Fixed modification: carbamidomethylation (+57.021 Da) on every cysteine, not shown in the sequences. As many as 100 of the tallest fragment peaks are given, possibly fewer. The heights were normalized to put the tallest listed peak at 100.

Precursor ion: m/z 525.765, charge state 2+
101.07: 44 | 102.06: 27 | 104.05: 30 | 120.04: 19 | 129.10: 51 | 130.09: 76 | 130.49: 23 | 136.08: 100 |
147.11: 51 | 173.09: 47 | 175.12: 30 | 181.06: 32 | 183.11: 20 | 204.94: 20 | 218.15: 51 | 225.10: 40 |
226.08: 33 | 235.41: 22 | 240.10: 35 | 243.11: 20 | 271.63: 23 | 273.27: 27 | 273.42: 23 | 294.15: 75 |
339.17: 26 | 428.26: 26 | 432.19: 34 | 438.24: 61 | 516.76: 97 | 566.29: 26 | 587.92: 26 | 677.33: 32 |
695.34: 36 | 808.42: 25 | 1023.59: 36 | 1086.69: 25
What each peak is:
147.11,y_1
218.15,y_2
438.24,y_4
566.29,y_5
695.34,y_6
808.42,y_7
243.11,b_2
129.10,y_1-H2O
130.09,y_1-NH3
677.33,y_6-H2O
225.10,b_2-H2O
226.08,b_2-NH3
339.17,b_3-NH3
101.07,a_1
516.76,parent-H2O++
102.06,imm E
136.08,imm Y
Best candidate: QNLEQGYAK
Match confidence: confident, 99%
Mods: none
Elemental formula: C45H71N13O16
Monoisotopic mass: 1049.5142 Da
Measured neutral mass: 1049.515 Da

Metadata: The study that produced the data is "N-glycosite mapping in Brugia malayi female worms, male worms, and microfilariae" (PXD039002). The biological source of the sample is Brugia malayi. Sample details: material: whole worms; time: adult male; treatment: PNGase F deglycosylation in 18O water; extract: total tryptic peptides (no enrichment). The proteins were cleaved with trypsin. The instrument was Q Exactive.